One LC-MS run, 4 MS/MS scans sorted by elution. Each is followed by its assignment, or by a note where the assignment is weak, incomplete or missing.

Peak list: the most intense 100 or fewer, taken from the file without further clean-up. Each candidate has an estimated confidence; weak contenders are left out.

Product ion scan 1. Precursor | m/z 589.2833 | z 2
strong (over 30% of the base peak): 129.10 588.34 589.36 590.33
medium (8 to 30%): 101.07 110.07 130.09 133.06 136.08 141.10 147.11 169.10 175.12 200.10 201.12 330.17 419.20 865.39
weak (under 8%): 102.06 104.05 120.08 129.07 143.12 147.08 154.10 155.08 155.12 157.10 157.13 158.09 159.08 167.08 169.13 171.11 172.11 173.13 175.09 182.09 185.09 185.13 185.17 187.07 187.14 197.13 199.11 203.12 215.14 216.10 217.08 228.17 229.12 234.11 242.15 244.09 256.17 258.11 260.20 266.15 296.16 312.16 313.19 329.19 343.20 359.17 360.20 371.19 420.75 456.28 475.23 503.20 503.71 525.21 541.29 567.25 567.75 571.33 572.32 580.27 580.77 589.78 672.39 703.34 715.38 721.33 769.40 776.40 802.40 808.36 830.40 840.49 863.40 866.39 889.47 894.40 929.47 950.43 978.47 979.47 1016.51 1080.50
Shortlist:
#1 QALGSSMGEAAR (probable, 85%)
Monoisotopic mass: 1176.5557 Da
Cleavages seen: 5 of 11
Explained peaks: 175.12 y1, 721.33 y7, 808.36 y8, 865.39 y9, 978.47 y10, 200.10 b2, 313.19 b3, 158.09 y1-NH3, 182.09 b2-H2O, 296.16 b3-NH3, 101.07 a1, 172.11 a2, 580.27 parent-H2O²⁺, 102.06 immonium E, 104.05 immonium M, 580.77 parent-H2O²⁺ M+1, 866.39 y9 M+1, 979.47 y10 M+1

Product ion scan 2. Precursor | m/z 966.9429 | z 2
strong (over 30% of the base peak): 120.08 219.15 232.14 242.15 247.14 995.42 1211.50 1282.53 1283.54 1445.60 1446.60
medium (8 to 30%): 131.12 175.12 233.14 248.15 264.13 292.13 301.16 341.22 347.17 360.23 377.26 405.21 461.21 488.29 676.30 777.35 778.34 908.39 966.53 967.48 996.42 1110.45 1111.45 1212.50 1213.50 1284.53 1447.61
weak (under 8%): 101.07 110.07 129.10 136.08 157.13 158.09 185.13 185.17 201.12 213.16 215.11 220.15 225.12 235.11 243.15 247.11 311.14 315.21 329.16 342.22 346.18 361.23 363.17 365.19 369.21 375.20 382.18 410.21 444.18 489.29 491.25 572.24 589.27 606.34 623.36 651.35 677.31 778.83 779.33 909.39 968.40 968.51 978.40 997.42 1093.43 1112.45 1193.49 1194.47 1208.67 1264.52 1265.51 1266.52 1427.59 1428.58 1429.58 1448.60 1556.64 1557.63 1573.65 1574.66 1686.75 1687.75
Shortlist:
#1 FVLQYATDSMTSQNN[+0.9840]GR (secure, 98%)
Monoisotopic mass: 1931.8683 Da
Cleavages seen: 15 of 16
Explained peaks: 175.12 y1, 232.14 y2, 347.17 y3, 461.21 y4, 589.27 y5, 676.30 y6, 777.35 y7, 908.39 y8, 995.42 y9, 1110.45 y10, 1211.50 y11, 1282.53 y12, 1445.60 y13, 1573.65 y14, 1686.75 y15, 247.14 b2, 360.23 b3, 488.29 b4, 651.35 b5, 158.09 y1-NH3, 215.11 y2-NH3, 329.16 y3-H2O, 444.18 y4-NH3, 572.24 y5-NH3, 978.40 y9-NH3, 1193.49 y11-H2O, 1194.47 y11-NH3, 1264.52 y12-H2O, 1265.51 y12-NH3, 1427.59 y13-H2O, 1428.58 y13-NH3, 1556.64 y14-NH3, 219.15 a2, 623.36 a5, 185.17 internal VL-CO, 213.16 internal VL, 235.11 internal YA, 242.15 internal LQ, 264.13 internal QY-CO, 292.13 internal QY, 341.22 internal VLQ, 363.17 internal QYA, 405.21 internal LQY, 101.07 immonium Q, 120.08 immonium F, 136.08 immonium Y, 220.15 a2 M+1, 233.14 y2 M+1, 243.15 internal LQ M+1, 248.15 b2 M+1, 342.22 internal VLQ M+1, 361.23 b3 M+1, 489.29 b4 M+1, 677.31 y6 M+1, 909.39 y8 M+1, 996.42 y9 M+1, 997.42 y9 M+2, 1111.45 y10 M+1, 1112.45 y10 M+2, 1212.50 y11 M+1, 1213.50 y11 M+2, 1266.52 y12-NH3 M+1, 1283.54 y12 M+1, 1284.53 y12 M+2, 1429.58 y13-NH3 M+1, 1446.60 y13 M+1, 1447.61 y13 M+2, 1448.60 y13 M+3, 1557.63 y14-NH3 M+1, 1574.66 y14 M+1, 1687.75 y15 M+1

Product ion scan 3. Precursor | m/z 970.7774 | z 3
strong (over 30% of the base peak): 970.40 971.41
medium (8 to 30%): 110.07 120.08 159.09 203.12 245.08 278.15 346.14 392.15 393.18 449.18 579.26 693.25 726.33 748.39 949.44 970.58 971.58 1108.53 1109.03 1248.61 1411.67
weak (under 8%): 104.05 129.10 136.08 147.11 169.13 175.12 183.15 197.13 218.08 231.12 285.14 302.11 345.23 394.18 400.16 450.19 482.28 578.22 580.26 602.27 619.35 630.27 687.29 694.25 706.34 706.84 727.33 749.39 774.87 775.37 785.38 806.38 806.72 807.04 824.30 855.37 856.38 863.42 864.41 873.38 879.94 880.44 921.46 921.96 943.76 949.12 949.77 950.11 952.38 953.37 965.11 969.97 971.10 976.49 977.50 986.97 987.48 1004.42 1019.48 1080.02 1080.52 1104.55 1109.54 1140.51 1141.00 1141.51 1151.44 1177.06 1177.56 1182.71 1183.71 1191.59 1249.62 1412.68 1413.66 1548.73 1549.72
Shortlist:
#1 MVDFHGWMM[+15.9949]PLHYGSQIDEHHAVR picked at isotope +1 (uncertain, 45%)
#2 MVDFHGWMM[+15.9949]PLHYGSQLDEHHAVR picked at isotope +1 (uncertain, 45%)
#3 MVDFHGWM[+15.9949]MPLHYGSQIDEHHAVR picked at isotope +1 (outside chance, 10%)
Explained peaks for the first candidate: 175.12 y1, 345.23 y3, 482.28 y4, 619.35 y5, 748.39 y6, 863.42 y7, 976.49 y8, 1104.55 y9, 1191.59 y10, 1248.61 y11, 1411.67 y12, 706.34 y12²⁺, 1548.73 y13, 774.87 y13²⁺, 879.94 y15²⁺, 231.12 b2, 346.14 b3, 630.27 b5, 687.29 b6, 873.38 b7, 1004.42 b8, 1151.44 b9, 855.37 b7-H2O, 203.12 a2, 602.27 a5, 245.08 internal DE, 285.14 internal FH, 400.16 internal DFH, 104.05 immonium M, 110.07 immonium H, 120.08 immonium F, 136.08 immonium Y, 159.09 immonium W, 706.84 y12²⁺ M+1, 749.39 y6 M+1, 775.37 y13²⁺ M+1, 856.38 b7-H2O M+1, 864.41 y7 M+1, 880.44 y15²⁺ M+1, 977.50 y8 M+1, 1249.62 y11 M+1, 1412.68 y12 M+1

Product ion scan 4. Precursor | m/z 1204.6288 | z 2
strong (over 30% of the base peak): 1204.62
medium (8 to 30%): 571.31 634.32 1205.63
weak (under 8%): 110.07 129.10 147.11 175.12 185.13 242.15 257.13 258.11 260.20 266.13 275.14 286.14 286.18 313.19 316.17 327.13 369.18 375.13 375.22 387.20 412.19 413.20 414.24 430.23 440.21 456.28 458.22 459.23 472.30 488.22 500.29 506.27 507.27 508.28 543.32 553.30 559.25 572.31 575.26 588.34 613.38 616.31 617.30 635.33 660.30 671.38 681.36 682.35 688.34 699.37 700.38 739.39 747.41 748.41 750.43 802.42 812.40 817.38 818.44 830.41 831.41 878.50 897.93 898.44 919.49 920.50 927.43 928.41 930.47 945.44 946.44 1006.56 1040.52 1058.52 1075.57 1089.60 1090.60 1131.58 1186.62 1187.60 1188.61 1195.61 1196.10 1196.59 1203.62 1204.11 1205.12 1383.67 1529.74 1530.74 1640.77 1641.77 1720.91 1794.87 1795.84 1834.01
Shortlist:
#1 ALMAIIHQGASGQQALEIYHQQ picked at isotope +1 (uncertain, 45%)
#2 ALMAIIHQGASGQQALELYHQQ picked at isotope +1 (uncertain, 45%)
Leucine and isoleucine cannot be told apart here.
Explained peaks for the first candidate: 275.14 y2, 412.19 y3, 575.26 y4, 688.34 y5, 817.38 y6, 930.47 y7, 1529.74 y14, 1794.87 y16, 897.93 y16²⁺, 185.13 b2, 316.17 b3, 387.20 b4, 500.29 b5, 613.38 b6, 750.43 b7, 878.50 b8, 1006.56 b10, 739.39 b15²⁺, 257.13 y2-H2O, 258.11 y2-NH3, 1383.67 y12-H2O, 1640.77 y15-NH3, 1075.57 b11-H2O, 1058.52 b20-NH3²⁺, 472.30 a5, 1195.61 parent-NH3²⁺, 1204.11 parent²⁺, 110.07 immonium H, 413.20 y3 M+1, 898.44 y16²⁺ M+1, 1196.10 parent-NH3²⁺ M+1, 1530.74 y14 M+1, 1641.77 y15-NH3 M+1

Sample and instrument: Protease used: trypsin. Spectrometer: Q Exactive.